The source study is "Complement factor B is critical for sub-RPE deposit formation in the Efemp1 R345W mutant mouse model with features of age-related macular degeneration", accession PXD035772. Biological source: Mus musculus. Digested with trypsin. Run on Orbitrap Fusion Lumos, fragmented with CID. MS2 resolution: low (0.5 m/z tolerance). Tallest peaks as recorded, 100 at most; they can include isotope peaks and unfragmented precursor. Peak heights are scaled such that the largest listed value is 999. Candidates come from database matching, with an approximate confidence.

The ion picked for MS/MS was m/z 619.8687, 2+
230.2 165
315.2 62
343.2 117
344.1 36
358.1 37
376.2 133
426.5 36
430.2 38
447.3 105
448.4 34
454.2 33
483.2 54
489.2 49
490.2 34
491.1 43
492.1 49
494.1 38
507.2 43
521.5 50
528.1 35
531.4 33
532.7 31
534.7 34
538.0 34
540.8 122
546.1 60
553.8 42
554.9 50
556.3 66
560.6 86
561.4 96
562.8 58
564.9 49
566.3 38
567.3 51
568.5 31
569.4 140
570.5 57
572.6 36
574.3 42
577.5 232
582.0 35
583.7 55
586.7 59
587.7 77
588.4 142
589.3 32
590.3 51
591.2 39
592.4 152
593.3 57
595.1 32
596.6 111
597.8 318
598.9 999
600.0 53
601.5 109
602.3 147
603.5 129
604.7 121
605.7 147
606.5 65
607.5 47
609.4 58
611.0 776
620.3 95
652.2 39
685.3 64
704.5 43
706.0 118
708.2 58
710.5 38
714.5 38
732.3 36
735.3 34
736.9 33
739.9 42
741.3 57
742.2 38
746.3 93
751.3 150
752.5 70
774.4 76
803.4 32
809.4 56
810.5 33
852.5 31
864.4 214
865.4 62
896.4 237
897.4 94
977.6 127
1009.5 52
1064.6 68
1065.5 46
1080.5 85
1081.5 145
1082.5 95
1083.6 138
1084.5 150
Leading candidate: [TMT6plex]-ISTGYLLSR (almost certain, 99%)
PTMs: a TMT 6/10/11-plex tag on the N-terminus
Chemical formula: C53[13C]4H96N13[15N]O16
Monoisotopic mass: 1237.7233 Da
Error: -0.4 ppm
Backbone bonds with an ion: 8 of 8
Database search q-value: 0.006
Source protein: Protein mab-21-like 4 (Mab21l4, Q8CEZ4)
Taxon: Mus musculus
Neutral mass: 1237.723 Da
Annotation:
809.4  y_7+
896.4  y_8+
343.2  b_1+
430.2  b_2+
531.4  b_3+
588.4  b_4+
751.3  b_5+
864.4  b_6+
977.6  b_7+
1064.6  b_8+
315.2  a_1+
611.0  parent-H2O++
589.3  b_4+ isotope
752.5  b_5+ isotope
810.5  y_7+ isotope
865.4  b_6+ isotope
897.4  y_8+ isotope
1065.5  b_8+ isotope